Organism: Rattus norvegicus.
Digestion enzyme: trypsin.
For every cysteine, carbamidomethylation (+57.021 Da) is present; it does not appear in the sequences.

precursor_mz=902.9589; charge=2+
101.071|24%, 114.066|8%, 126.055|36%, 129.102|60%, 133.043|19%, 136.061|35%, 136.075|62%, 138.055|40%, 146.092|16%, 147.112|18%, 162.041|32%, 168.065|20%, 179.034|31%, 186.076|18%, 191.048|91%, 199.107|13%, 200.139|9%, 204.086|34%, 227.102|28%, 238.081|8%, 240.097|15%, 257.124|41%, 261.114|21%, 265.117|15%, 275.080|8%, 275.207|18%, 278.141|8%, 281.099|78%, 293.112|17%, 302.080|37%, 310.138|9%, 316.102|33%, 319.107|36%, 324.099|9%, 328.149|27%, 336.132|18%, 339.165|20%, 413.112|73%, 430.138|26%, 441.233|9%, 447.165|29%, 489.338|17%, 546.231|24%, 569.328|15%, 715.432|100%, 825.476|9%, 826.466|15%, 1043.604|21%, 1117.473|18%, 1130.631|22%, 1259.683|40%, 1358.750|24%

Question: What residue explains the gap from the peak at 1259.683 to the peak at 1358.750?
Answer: A residue mass of 99.068, that of valine (V), matches the observed gap of 99.067.

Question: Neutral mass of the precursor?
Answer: 1803.903 Da, i.e. (m/z − 1.00728) × 2.

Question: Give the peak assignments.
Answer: 147.112 -> y1 +K, 275.207 -> y2 +K, 489.338 -> y4 +TL, 715.432 -> y6 +PE, 1043.604 -> y9 +SLQ, 1130.631 -> y10 +S, 1259.683 -> y11 +E, 1358.750 -> y12 +V, 191.048 -> b1 +(carb)-M(ox), 319.107 -> b2 +Q, 447.165 -> b3 +Q, 546.231 -> b4 +V, 129.102 -> y1-18, 825.476 -> y7-18, 826.466 -> y7-17, 302.080 -> b2-17, 430.138 -> b3-17, 310.138 -> int PET-18, 328.149 -> int PET, 441.233 -> int PETL, 569.328 -> int PETLK, 101.071 -> immonium Q

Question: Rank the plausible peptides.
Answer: (carb)-M(ox)QQVESSLQPETLKK
Chance of being right: 90%
Not ruled out: none close

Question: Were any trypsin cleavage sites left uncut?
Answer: Cleavage was missed after K14, for a total of 1.